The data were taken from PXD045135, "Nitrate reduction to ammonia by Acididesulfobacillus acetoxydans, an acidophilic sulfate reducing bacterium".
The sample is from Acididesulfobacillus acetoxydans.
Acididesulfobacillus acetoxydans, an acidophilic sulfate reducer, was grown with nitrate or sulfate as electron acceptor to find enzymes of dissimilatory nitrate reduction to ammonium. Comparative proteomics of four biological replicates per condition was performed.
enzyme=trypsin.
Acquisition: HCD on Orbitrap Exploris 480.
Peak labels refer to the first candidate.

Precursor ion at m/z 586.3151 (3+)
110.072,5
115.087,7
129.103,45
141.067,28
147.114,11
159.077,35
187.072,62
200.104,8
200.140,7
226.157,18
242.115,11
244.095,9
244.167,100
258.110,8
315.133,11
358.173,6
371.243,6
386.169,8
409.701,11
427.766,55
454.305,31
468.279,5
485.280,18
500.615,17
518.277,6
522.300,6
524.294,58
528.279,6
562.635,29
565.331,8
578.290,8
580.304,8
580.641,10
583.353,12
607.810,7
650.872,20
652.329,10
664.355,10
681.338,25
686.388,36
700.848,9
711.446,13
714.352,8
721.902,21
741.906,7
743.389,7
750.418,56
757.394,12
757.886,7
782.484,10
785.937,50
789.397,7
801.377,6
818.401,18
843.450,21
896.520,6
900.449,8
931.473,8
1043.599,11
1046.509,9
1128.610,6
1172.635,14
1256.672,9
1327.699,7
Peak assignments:
mz,ion
147.114,y1
244.167,y2
454.305,y4
583.353,y5
711.446,y6
782.484,y7
896.520,y8
1043.599,y9
522.300,y9++
1172.635,y10
650.872,y11++
686.388,y12++
721.902,y13++
750.418,y14++
500.615,y14+++
785.937,y15++
524.294,y15+++
843.450,y16++
562.635,y16+++
187.072,b2
258.110,b3
315.133,b4
386.169,b5
714.352,b8
1046.509,b11
652.329,b13++
700.848,b14++
757.394,b15++
129.103,y1-H2O
226.157,y2-H2O
565.331,y5-H2O
741.906,y14-NH3++
159.077,a2
358.173,a5
580.304,prec-H2O+++
580.641,prec-NH3+++
200.104,internal AGA
200.140,internal AK
244.095,internal DAG
Best hit: ADAGAAKEFNAKEPLPK [0.99]
Molecular formula: C78H125N21O25 | Monoisotopic mass: 1755.9155 Da | Share of listed intensity explained: 74% | Cleavages seen: 16 of 16 | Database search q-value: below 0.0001 | Taxon: Acididesulfobacillus acetoxydans | Order not fixed by the main ion series: none